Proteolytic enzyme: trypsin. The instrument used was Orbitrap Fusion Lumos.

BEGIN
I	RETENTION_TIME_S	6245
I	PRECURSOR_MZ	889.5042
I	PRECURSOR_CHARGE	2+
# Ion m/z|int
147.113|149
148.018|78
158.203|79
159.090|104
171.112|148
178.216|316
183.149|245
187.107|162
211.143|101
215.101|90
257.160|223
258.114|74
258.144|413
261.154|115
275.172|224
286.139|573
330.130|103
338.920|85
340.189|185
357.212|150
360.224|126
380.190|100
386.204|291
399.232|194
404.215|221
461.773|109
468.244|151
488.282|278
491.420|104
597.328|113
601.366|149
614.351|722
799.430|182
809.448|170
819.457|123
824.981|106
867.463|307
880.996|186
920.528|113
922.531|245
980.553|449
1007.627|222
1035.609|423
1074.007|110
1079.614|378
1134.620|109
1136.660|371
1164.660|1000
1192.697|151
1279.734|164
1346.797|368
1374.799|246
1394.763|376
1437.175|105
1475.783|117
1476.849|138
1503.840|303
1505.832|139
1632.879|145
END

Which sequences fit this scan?
  EIRPALELLEPIEQK (99%)

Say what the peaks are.
147.11 [y(1)]; 275.17 [y(2)]; 404.22 [y(3)]; 614.35 [y(5)]; 824.98 [y(14)++]; 399.23 [b(3)]; 809.45 [b(7)]; 922.53 [b(8)]; 461.77 [b(8)++]; 1035.61 [b(9)]; 1164.66 [b(10)]; 1374.80 [b(12)]; 1503.84 [b(13)]; 257.16 [y(2)-H2O]; 258.14 [y(2)-NH3]; 386.20 [y(3)-H2O]; 597.33 [y(5)-NH3]; 1007.63 [a(9)]; 1136.66 [a(10)]; 1346.80 [a(12)]; 881.00 [precursor-NH3++]; 340.19 [LEP internal]; 468.24 [PIEQ internal]
Further peaks fit a co-eluting peptide: GLDVDSLVIEHIQVNK/2 at m/z 889.98, with 171.11 [b(2)]; 261.15 [y(2)]; 286.14 [b(3)]; 360.22 [y(3)]; 488.28 [y(4)]; 601.37 [y(5)]; 867.46 [y(7)]; 980.55 [y(8)]; 1079.61 [y(9)]; 1192.70 [y(10)]; 1279.73 [y(11)]; 1394.76 [y(12)]